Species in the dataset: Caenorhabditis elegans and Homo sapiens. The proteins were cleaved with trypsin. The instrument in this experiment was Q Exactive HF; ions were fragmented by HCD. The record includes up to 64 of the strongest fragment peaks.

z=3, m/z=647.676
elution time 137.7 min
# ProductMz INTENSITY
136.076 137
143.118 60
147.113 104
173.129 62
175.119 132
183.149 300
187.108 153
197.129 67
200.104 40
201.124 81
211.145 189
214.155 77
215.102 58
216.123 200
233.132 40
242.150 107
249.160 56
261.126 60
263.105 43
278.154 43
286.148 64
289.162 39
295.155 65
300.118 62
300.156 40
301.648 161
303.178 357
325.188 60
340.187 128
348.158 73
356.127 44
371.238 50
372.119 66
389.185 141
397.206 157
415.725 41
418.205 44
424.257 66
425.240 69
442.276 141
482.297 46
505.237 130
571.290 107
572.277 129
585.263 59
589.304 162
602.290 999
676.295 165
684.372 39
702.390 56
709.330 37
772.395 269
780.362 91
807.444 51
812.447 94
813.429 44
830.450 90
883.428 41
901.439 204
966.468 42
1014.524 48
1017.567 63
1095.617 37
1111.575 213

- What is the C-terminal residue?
  Arginine, R.

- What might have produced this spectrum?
  1. QITVM[+15.9949]LQPLEGIPSDAGR | very strong

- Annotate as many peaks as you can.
  602.290,y6
303.178,y3
183.149,int(PL-CO)
772.395,y8
1111.575,y11
901.439,y9
211.145,int(PL)
589.304,b5
301.648,y6++
397.206,int(PLEG)
389.185,int(M[+15.9949]LQ)
175.119,y1
505.237,y5
572.277,b5-NH3
340.187,int(PLE)
571.290,b5-H2O
242.150,b2
830.450,b7
201.124,int(TV)
214.155,a2
348.158,int(TVM[+15.9949])
425.240,b4-NH3
424.257,b4-H2O
286.148,y3-NH3
173.129,int(TV-CO)
300.118,int(PSD)
325.188,b3-H2O
261.126,int(M[+15.9949]L)
585.263,y6-NH3
702.390,b6
1014.524,y10
418.205,y4
883.428,y9-H2O
233.132,int(M[+15.9949]L-CO)
300.156,int(LEG)
684.372,b6-H2O